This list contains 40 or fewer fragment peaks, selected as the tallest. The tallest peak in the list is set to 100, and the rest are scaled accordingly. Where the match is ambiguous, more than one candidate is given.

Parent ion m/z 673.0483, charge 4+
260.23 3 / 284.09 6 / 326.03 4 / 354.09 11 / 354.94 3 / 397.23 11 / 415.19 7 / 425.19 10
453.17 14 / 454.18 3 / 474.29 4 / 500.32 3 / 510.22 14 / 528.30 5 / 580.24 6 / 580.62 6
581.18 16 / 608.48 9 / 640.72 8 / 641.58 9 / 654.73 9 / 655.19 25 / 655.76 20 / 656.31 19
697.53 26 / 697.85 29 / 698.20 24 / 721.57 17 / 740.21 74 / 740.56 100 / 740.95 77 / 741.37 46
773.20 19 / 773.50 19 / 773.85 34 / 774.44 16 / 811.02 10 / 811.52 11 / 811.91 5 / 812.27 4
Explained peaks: [(773.85, "y13²⁺"), (697.85, "y19³⁺"), (721.57, "y20³⁺ +A"), (740.56, "y21³⁺ +G"), (528.30, "b5"), (641.58, "b13²⁺"), (453.17, "b4-H2O"), (500.32, "a5"), (354.09, "b3-H2O or y6²⁺"), (510.22, "b5-H2O or y13-H2O³⁺"), (454.18, "b4-H2O M+1")]
Peptide call: EEIVGAGDGMGQHDESEKIDNEMAK (highly likely, 90%)
Modifications: none
Elemental formula: C108H173N31O45S2
Calculated mass: 2688.1643 Da
Error: -0.1 ppm
Bond coverage: 5 of 24
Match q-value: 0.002
Source protein: Protein SSP120 (SSP120, P39931)
Organism: Saccharomyces cerevisiae
Observed mass: 2688.164 Da
Order taken from the database: E1-V4, G7-Q12, D14-K25

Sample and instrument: Origin (species): Saccharomyces cerevisiae. Sample details: material: Rad3-protein A immunoprecipitate (TFIIH) from whole-cell extract; medium: CSM minus leucine; extract: IgG pull-down, TEV elution, trypsin digest. Proteins were digested with trypsin. Spectra from Orbitrap Eclipse. Fragments were measured at unit resolution, so match them within 0.5 m/z.